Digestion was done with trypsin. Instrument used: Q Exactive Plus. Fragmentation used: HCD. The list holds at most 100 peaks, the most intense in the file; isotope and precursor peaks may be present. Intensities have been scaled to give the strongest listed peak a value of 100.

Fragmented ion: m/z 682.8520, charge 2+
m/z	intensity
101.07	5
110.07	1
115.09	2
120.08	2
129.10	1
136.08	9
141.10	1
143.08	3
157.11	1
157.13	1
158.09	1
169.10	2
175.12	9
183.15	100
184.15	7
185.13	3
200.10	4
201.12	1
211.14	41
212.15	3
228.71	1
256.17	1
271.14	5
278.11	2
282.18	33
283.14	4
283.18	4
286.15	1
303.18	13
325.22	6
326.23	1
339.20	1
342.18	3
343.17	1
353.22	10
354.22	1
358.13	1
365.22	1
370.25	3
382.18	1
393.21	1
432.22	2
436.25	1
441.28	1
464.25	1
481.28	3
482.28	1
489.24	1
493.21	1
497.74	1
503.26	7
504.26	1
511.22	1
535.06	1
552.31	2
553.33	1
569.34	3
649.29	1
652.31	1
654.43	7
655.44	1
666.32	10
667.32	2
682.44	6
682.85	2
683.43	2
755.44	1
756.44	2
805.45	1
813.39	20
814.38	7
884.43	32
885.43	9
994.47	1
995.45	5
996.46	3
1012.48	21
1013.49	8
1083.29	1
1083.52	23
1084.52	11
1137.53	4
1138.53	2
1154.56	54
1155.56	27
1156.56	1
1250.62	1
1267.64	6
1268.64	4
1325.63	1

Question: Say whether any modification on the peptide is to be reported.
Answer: Nope.

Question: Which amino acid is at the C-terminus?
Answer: R = arginine.

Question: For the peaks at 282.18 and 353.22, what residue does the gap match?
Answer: The spacing of 71.04 matches alanine (A), whose residue mass is 71.04.

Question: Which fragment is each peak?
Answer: 175.12 = y(1), 303.18 = y(3), 432.22 = y(4), 503.26 = y(5), 666.32 = y(6), 813.39 = y(7), 884.43 = y(8), 1012.48 = y(9), 1083.52 = y(10), 1154.56 = y(11), 1267.64 = y(12), 211.14 = b(2), 282.18 = b(3), 353.22 = b(4), 481.28 = b(5), 552.31 = b(6), 157.11 = y(1)-H2O, 158.09 = y(1)-NH3, 286.15 = y(3)-NH3, 649.29 = y(6)-NH3, 994.47 = y(9)-H2O, 995.45 = y(9)-NH3, 497.74 = y(9)-H2O 2+, 1137.53 = y(11)-NH3, 1250.62 = y(12)-NH3, 464.25 = b(5)-NH3, 183.15 = a(2), 325.22 = a(4), 682.85 = p 2+, 115.09 = internal AA-CO, 143.08 = internal AA, 157.13 = internal IA-CO, 185.13 = internal IA, 200.10 = internal AQ, 256.17 = internal IAA, 271.14 = internal AAQ, 342.18 = internal AAQA, 382.18 = internal AFY, 101.07 = imm Q, 120.08 = imm F, 136.08 = imm Y, 184.15 = a(2) isotope, 212.15 = b(2) isotope, 283.18 = b(3) isotope, 326.23 = a(4) isotope, 354.22 = b(4) isotope, 482.28 = b(5) isotope, 504.26 = y(5) isotope, 667.32 = y(6) isotope, 885.43 = y(8) isotope, 996.46 = y(9)-NH3 isotope, 1013.49 = y(9) isotope, 1084.52 = y(10) isotope, 1138.53 = y(11)-NH3 isotope, 1155.56 = y(11) isotope, 1156.56 = y(11) 2nd isotope, 1268.64 = y(12) isotope

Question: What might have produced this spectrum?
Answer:
- PIAAQAFYAEGAR (prob. 99%)

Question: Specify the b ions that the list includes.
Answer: b2, b3, b4, b5 and b6.